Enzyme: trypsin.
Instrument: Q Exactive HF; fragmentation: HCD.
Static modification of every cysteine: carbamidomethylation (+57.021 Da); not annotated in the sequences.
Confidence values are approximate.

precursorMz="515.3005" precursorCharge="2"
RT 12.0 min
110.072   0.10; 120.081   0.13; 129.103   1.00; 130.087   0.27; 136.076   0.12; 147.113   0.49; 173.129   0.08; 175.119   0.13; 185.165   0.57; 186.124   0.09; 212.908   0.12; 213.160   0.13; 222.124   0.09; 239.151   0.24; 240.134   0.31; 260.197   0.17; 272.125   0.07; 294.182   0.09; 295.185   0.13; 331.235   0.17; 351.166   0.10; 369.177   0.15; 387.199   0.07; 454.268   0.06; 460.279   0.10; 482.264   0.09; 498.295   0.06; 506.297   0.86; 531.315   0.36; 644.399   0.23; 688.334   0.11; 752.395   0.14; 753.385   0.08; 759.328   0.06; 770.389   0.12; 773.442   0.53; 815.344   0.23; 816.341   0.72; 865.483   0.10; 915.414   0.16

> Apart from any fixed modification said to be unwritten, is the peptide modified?
Nope.

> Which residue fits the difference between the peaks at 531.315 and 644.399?
Gap 113.084: leucine or isoleucine (L/I), residue mass 113.084.

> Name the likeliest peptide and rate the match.
QKEIAEALK
Certainty: secure, 99%

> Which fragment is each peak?
mz,ion
147.11,y1
260.20,y2
331.24,y3
460.28,y4
531.32,y5
644.40,y6
773.44,y7
129.10,y1-H2O
130.09,y1-NH3
239.15,b2-H2O
240.13,b2-NH3
369.18,b3-NH3
482.26,b4-NH3
752.40,b7-H2O
753.39,b7-NH3
865.48,b8-H2O
506.30,precursor-H2O++
272.13,int AEA